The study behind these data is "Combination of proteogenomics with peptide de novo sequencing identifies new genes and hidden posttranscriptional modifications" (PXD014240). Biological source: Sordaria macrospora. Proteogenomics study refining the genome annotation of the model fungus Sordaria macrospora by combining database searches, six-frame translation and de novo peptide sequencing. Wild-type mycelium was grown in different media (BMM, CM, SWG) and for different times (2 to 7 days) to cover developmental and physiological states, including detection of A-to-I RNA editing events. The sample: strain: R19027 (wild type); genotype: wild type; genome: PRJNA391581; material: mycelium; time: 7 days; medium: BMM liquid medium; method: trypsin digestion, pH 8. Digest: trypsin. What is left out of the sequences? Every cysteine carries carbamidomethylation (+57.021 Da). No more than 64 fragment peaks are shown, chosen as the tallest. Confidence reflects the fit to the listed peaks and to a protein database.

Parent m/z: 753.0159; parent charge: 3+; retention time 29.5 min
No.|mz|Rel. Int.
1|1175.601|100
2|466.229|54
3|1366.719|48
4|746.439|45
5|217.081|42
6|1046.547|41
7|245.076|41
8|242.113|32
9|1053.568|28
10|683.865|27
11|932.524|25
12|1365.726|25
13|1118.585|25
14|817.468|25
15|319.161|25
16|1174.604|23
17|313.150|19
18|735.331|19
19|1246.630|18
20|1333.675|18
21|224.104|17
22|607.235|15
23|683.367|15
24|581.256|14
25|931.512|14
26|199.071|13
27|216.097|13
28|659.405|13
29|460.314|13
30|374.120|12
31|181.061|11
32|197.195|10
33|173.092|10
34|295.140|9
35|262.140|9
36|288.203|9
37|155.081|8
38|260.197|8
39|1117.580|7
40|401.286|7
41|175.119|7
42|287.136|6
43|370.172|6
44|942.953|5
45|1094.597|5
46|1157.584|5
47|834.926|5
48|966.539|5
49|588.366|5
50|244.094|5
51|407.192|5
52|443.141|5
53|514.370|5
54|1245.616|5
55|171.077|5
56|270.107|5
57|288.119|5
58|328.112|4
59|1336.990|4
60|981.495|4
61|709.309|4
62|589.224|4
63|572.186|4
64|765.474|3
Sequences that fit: {"DEESESSQPSQSNSNHLLLR": 0.99}
Formula: C90H145N29O39; Theoretical neutral mass: 2256.0254 Da; Explained intensity: 23%; Cleavages seen: 10 of 19; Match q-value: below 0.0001; Protein: Uncharacterized protein (SMACR_01546, A0A8S9A0V1); Location: 93-112; Organism: Sordaria macrospora; Order taken from the database: D1-E2, S4-Q8, P9-Q11, N13-S14, N15-H16
Assigned peaks:
mz,ion
175.12,y1
217.08,a2
245.08,b2
288.20,y2
295.14,internal SQP-H2O
313.15,internal SQP
374.12,b3
401.29,y3
443.14,b4-H2O
514.37,y4
572.19,b5-H2O
683.37,y12++
765.47,y6
966.54,y8
1053.57,y9
1365.73,y12